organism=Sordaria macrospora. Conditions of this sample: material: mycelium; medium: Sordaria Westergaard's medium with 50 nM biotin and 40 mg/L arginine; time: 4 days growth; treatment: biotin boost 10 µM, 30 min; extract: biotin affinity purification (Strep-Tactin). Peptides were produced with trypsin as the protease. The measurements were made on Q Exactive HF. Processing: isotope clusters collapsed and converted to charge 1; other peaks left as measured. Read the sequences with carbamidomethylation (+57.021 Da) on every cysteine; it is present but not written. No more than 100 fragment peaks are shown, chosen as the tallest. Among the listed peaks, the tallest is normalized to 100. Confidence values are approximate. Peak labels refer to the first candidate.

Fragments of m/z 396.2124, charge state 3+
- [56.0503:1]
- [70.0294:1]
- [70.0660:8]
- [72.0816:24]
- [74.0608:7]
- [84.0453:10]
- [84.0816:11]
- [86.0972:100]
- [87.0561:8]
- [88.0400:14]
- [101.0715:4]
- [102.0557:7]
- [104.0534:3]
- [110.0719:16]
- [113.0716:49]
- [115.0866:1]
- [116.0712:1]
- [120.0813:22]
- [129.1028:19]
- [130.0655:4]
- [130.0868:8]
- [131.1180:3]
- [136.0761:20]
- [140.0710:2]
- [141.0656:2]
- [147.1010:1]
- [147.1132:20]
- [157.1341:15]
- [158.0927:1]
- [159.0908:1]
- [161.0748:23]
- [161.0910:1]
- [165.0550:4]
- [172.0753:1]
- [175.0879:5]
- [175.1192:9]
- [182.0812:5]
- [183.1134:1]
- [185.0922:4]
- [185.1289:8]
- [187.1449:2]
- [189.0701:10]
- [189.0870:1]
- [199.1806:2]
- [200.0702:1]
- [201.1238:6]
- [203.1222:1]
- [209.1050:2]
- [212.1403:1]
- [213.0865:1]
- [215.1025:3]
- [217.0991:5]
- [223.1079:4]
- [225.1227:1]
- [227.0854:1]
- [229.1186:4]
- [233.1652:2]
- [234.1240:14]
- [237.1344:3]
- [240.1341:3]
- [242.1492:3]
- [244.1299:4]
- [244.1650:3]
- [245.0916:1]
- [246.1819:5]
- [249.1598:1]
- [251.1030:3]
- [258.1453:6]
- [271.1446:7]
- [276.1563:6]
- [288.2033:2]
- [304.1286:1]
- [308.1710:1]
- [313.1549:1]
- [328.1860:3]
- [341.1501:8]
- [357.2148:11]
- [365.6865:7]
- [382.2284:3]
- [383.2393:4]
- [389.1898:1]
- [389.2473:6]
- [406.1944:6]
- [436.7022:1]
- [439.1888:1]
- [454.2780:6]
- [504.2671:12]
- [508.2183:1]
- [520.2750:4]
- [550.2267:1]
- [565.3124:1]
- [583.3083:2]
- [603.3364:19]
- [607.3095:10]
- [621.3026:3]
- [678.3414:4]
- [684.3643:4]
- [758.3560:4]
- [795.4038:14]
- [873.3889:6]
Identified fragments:
immonium L/I	86.0972
immonium V	72.0816
immonium F	120.0813
y_1	147.1132
y_1-H2O	129.1028
immonium H	110.0719
y_7-NH3	795.4038
a_2	234.1240
immonium K-NH3	84.0816
immonium E-H2O	84.0453
a_1	87.0561
y_1-NH3	130.0868
y_1++	74.0608
immonium E	102.0557
y_4	454.2780
y_2	246.1819
y_6	684.3643
immonium Q	101.0715
y_3	383.2393
y_5	583.3083
int. AHV	308.1710
b_2-NH3	245.0916
y_5-H2O	565.3124
Interpretation: NFLQTEAHVK (99%)
Mods: none
Mass error: +1.0 ppm
Share of listed intensity explained: 44%
Bonds covered: 6 of 9
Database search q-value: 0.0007
From protein: FAD/NAD(P)-binding domain-containing protein (SMACR_05687, A0A8S8ZW16)
Position in protein: 99-108
Organism: Sordaria macrospora
Order not fixed by the main ion series: N1-Q4